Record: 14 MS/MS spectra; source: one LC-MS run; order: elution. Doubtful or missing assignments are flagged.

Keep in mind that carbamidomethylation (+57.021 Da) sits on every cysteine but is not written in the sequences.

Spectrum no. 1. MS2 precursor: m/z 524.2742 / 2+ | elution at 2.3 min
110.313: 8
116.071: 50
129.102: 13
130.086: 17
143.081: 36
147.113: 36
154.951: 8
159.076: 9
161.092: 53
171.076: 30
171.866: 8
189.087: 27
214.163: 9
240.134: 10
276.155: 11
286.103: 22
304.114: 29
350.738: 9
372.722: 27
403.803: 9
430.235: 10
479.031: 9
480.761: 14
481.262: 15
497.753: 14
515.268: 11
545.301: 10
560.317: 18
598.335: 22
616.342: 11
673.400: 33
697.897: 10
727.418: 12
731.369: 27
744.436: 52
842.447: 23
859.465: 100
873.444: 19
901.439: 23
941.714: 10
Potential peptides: {"STDALRQEK": "99%"}
Modified residues: none
Calculated monoisotopic mass: 1046.5356 Da
Intensity explained: 65%
Measured neutral mass: 1046.534 Da
Order taken from the database: R6-Q7
Fragment ions: 129.102 -> y1-18, 130.086 -> y1-17, 147.113 -> y1, 161.092 -> a2, 171.076 -> b2-18, 189.087 -> b2, 276.155 -> y2, 286.103 -> b3-18, 304.114 -> b3, 372.722 -> y6(2+), 430.235 -> y7(2+), 480.761 -> y8(2+), 481.262 -> y8(2+) 13C, 515.268 -> prec-18(2+), 560.317 -> y4, 673.400 -> y5, 744.436 -> y6, 859.465 -> y7, 873.444 -> a8, 901.439 -> b8

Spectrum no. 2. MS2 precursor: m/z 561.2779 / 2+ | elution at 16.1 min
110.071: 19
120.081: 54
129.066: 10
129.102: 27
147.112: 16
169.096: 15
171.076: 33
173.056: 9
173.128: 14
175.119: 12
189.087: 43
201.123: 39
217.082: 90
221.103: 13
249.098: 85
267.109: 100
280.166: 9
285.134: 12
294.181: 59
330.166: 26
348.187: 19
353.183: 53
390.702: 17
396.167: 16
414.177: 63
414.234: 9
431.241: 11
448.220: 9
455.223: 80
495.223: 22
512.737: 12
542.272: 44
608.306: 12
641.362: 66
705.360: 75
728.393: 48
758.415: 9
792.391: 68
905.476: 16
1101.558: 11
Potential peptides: {"TDISPLM[Oxidation]NSK": "99%"}
Modified residues: oxidation on M7
Calculated monoisotopic mass: 1120.5434 Da
Intensity explained: 43%
Measured neutral mass: 1120.541 Da
Order taken from the database: T1-D2, N8-S9
Fragment ions: 129.102 -> y1-18, 147.112 -> y1, 189.087 -> a2, 217.082 -> b2, 330.166 -> b3, 348.187 -> y3, 353.183 -> y6(2+), 495.223 -> y4, 608.306 -> y5, 641.362 -> y6-64, 705.360 -> y6, 728.393 -> y7-64, 792.391 -> y7, 905.476 -> y8

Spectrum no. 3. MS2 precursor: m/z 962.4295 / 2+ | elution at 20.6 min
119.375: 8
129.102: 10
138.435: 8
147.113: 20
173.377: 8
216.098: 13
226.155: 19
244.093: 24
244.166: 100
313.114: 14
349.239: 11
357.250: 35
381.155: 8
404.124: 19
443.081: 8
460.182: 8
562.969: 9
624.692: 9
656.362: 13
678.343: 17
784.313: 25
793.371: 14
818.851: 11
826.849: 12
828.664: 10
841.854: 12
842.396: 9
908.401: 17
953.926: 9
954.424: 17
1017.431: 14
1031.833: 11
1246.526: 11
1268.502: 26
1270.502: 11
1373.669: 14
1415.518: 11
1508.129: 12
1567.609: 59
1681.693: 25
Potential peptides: unknown
Measured neutral mass: 1922.844 Da

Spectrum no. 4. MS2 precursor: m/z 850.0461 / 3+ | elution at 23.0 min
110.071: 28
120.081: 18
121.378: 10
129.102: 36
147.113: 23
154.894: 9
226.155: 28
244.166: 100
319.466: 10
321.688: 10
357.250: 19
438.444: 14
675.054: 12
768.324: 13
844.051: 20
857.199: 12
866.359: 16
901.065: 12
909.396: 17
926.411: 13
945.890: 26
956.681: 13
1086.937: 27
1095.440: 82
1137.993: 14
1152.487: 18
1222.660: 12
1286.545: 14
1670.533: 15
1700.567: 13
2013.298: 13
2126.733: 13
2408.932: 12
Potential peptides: no confident match
Measured neutral mass: 2547.116 Da

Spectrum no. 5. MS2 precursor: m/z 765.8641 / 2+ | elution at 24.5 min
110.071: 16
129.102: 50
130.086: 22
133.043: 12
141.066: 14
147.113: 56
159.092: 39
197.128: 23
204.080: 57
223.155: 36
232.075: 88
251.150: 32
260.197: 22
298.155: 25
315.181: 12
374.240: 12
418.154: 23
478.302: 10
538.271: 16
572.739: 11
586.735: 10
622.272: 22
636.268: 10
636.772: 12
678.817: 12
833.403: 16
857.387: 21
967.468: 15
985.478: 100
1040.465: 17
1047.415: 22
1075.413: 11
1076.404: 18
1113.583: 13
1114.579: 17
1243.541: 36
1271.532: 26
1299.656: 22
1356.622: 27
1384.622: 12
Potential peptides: no confident match
Measured neutral mass: 1529.714 Da

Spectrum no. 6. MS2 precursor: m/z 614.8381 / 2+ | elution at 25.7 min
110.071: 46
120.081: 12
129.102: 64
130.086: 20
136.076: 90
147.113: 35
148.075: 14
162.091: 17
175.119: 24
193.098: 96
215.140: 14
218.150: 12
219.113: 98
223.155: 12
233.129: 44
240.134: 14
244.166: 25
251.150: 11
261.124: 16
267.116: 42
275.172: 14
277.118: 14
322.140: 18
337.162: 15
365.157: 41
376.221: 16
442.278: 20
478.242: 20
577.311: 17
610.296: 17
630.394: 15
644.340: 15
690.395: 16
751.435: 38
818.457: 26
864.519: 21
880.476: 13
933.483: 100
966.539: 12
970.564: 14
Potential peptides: unidentified
Measured neutral mass: 1227.662 Da

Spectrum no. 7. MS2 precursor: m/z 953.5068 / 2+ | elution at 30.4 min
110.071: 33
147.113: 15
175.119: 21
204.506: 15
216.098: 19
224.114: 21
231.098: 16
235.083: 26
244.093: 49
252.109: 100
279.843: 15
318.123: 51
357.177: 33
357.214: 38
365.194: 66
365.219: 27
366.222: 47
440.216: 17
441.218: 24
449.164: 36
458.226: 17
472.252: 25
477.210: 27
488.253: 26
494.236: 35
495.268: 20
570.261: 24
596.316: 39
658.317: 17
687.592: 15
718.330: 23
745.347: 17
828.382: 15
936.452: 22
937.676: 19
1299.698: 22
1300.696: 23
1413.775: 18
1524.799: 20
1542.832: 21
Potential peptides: {"NHLELGGLILTSGEHTSK": "90%"}
Modified residues: none
Calculated monoisotopic mass: 1904.9956 Da
Intensity explained: 44%
Measured neutral mass: 1904.999 Da
Order taken from the database: N1-H2, G6-T11, G13-E14, H15-S17
Fragment ions: 110.071 -> H immonium, 147.113 -> y1, 224.114 -> a2, 235.083 -> b2-17, 252.109 -> b2, 357.177 -> ELGG internal, 365.194 -> b3, 472.252 -> y4, 477.210 -> b4-17, 494.236 -> b4, 658.317 -> y6, 745.347 -> y7, 828.382 -> y8-18, 1299.698 -> y13, 1300.696 -> y13 13C, 1524.799 -> y15-17

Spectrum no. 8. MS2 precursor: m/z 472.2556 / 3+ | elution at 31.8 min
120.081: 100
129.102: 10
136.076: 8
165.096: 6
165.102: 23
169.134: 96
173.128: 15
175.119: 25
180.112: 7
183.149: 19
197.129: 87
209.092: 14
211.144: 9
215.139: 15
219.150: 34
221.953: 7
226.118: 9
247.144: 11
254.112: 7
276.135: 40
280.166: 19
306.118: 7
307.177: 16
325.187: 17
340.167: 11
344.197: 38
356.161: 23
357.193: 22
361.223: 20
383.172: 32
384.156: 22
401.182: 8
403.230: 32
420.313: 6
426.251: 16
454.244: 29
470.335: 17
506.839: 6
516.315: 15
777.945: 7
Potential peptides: unassigned
Measured neutral mass: 1413.745 Da

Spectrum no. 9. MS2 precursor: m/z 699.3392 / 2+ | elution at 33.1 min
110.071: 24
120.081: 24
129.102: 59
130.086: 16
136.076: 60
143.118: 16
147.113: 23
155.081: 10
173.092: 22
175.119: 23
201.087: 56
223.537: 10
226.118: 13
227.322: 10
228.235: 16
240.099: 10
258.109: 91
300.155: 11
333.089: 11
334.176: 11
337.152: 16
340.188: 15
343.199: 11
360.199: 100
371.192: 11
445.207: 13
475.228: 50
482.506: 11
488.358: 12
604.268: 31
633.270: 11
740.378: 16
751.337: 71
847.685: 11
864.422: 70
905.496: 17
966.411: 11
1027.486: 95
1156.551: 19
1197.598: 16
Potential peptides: unassigned
Measured neutral mass: 1396.664 Da

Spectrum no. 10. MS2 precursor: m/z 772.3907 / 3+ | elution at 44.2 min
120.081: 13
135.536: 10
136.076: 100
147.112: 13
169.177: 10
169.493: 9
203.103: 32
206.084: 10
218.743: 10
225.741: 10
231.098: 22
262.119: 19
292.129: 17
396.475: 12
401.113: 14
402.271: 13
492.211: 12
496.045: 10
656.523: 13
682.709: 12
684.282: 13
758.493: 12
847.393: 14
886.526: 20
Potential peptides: {"TEFNLNQYYQQEELLAAIK": "90%"}
Modified residues: none
Calculated monoisotopic mass: 2314.1481 Da
Intensity explained: 66%
Measured neutral mass: 2314.150 Da
Order taken from the database: T1-E2, F3-N4, L5-Q7, Y8-Q11, E12-L15, A16-I18
Fragment ions: 120.081 -> F immonium, 136.076 -> Y immonium, 147.112 -> y1, 203.103 -> a2, 231.098 -> b2, 262.119 -> FN internal, 292.129 -> QY internal, 402.271 -> y4, 492.211 -> b4, 847.393 -> b7, 886.526 -> y8

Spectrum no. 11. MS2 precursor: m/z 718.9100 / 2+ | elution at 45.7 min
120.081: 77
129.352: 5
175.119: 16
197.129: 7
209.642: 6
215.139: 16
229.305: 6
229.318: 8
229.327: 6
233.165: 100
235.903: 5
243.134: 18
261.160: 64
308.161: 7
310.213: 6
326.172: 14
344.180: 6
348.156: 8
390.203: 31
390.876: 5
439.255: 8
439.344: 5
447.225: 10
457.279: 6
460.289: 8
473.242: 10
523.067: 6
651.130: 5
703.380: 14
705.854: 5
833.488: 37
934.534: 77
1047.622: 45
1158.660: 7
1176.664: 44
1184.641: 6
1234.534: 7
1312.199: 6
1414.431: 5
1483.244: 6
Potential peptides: unassigned
Measured neutral mass: 1435.805 Da

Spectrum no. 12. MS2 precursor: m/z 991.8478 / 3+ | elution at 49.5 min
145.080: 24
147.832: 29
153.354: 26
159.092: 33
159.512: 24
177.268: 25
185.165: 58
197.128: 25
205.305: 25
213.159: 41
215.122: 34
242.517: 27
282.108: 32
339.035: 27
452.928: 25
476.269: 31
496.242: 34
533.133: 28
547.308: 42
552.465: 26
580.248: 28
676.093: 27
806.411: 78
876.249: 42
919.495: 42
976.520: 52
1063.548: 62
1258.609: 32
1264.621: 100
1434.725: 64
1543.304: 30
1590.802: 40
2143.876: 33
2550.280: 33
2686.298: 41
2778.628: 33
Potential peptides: none found
Measured neutral mass: 2972.522 Da

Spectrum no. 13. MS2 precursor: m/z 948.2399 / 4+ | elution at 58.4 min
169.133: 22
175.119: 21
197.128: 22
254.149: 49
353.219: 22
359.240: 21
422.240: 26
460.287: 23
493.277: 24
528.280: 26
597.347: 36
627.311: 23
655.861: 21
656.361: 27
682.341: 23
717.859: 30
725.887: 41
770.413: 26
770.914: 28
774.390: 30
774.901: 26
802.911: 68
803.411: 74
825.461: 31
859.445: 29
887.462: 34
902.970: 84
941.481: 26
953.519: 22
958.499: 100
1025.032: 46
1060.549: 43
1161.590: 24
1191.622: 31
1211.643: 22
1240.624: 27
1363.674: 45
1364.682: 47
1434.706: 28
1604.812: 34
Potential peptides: {"VGAADNVFLAPVGVSAAMAMLSLGLAGDTHQEVHTALR": "99%"}
Modified residues: none
Calculated monoisotopic mass: 3788.9342 Da
Intensity explained: 80%
Measured neutral mass: 3788.930 Da
Order taken from the database: V1-V7, F8-L9, P11-G13, S15-A16, A17-M18, M20-L21, G24-L25, G27-D28, T29-H30, E32-V33, A36-L37
Fragment ions: 169.133 -> PV-28 internal, 175.119 -> y1, 197.128 -> PV internal, 254.149 -> PVG internal, 353.219 -> PVGV internal, 359.240 -> y3, 460.287 -> y4, 597.347 -> y5, 627.311 -> b7, 682.341 -> y12(2+), 717.859 -> y13(2+), 802.911 -> y15(2+), 803.411 -> y15(2+) 13C, 825.461 -> y7, 859.445 -> y16(2+), 887.462 -> b9, 902.970 -> y17(2+), 941.481 -> b10-17, 953.519 -> y8, 958.499 -> b10, 1025.032 -> y19(2+), 1060.549 -> y20(2+), 1161.590 -> y22(2+), 1191.622 -> y10, 1211.643 -> b13, 1240.624 -> y24(2+), 1363.674 -> y12, 1364.682 -> y12 13C, 1434.706 -> y13, 1604.812 -> y15

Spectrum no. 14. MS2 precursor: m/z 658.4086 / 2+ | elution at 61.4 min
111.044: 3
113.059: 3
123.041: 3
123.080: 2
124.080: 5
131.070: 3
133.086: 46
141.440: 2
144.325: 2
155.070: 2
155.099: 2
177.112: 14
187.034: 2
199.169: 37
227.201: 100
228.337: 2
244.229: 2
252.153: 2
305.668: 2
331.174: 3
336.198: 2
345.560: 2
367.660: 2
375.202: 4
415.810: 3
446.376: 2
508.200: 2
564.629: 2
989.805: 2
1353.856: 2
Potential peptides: no confident match
Measured neutral mass: 1314.803 Da

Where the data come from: The proteins had been digested by trypsin. The instrument was Q Exactive.